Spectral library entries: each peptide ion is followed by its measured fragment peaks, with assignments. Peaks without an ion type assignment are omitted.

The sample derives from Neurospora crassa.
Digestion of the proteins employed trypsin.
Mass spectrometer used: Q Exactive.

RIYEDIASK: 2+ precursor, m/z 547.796
101.108 : 36 <immonium K>
112.087 : 33 <immonium R-NH3>
129.103 : 743 <y1-H2O+>
130.087 : 309 <y1-NH3+>
136.076 : 226 <immonium Y>
147.113 : 463 <y1+>
159.077 : 28 <int. AS>
201.124 : 93 <y4-NH3++>
216.134 : 103 <y2-H2O+>
217.081 : 20 <int. ED-CO>
217.118 : 29 <y2-NH3+>
229.118 : 34 <int. DI>
234.146 : 396 <y2+>
245.075 : 34 <int. ED>
305.182 : 123 <y3+>
386.708 : 38 <b6-H2O++>
418.264 : 91 <y4+>
433.254 : 48 <b3+>
562.302 : 39 <b4+>
660.302 : 99 <b5-NH3+>
677.326 : 1000 <b5+>
772.409 : 39 <b6-H2O+>
773.381 : 27 <b6-NH3+>
790.413 : 244 <b6+>
861.450 : 168 <b7+>
920.475 : 39 <y8-H2O+>
948.466 : 50 <b8+>
Conf.: 99%

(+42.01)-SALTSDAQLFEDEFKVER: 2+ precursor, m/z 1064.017
101.072 : 149 <immonium Q>
120.081 : 434 <immonium F>
157.134 : 56 <int. AL-CO>
175.120 : 411 <y1+>
183.077 : 677 <b2-H2O+>
185.129 : 58 <int. AL>
187.072 : 35 <int. DA>
187.144 : 61 <int. LT-CO>
197.129 : 49 <int. LT-H2O>
200.103 : 192 <int. AQ>
201.087 : 259 <b2+>
215.139 : 417 <int. LT>
233.165 : 178 <int. LF-CO>
242.149 : 55 <int. QL>
261.161 : 145 <int. LF>
276.171 : 51 <int. FK>
277.119 : 50 <int. FE>
286.103 : 39 <int. TSD-H2O>
286.177 : 600 <a3+>
304.114 : 143 <int. TSD>
304.163 : 205 <y2+>
313.190 : 53 <int. AQL>
314.172 : 1000 <b3+>
315.132 : 56 <int. DAQ>
375.151 : 60 <int. TSDA>
397.209 : 379 <b4-H2O+>
402.163 : 36 <int. SDAQ>
403.233 : 229 <y3+>
415.220 : 834 <b4+>
484.240 : 241 <b5-H2O+>
531.324 : 182 <y4+>
599.269 : 241 <b6-H2O+>
670.313 : 60 <b7-H2O+>
678.392 : 182 <y5+>
688.314 : 178 <b7+>
807.440 : 343 <y6+>
904.453 : 42 <y7-H2O+>
922.464 : 247 <y7+>
929.451 : 60 <b9+>
1051.509 : 307 <y8+>
1198.580 : 629 <y9+>
1311.655 : 399 <y10+>
1439.696 : 51 <y11+>
1712.782 : 61 <y14+>
Conf.: 99%

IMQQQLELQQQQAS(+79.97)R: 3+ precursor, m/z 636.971
101.071 : 1000 <immonium Q>
102.055 : 376 <immonium E>
104.053 : 148 <immonium M>
112.087 : 138 <immonium R-NH3>
175.119 : 428 <y1+>
217.137 : 632 <a2+>
245.133 : 243 <b2+>
315.178 : 740 <y3-H3PO4+>
342.120 : 74 <y2+>
353.181 : 360 <int. QLE-H2O>
370.210 : 143 <int. QQL>
371.193 : 159 <int. QLE>
373.193 : 294 <b3+>
385.182 : 87 <int. QQQ>
443.236 : 525 <y4-H3PO4+>
501.249 : 213 <b4+>
571.294 : 557 <y5-H3PO4+>
629.309 : 435 <b5+>
652.243 : 68 <y5-NH3+>
699.353 : 746 <y6-H3PO4+>
742.394 : 83 <b6+>
780.310 : 150 <y6-NH3+>
827.408 : 342 <y7-H3PO4+>
871.443 : 203 <b7+>
940.494 : 235 <y8-H3PO4+>
1069.525 : 87 <y9-H3PO4+>
Conf.: 99%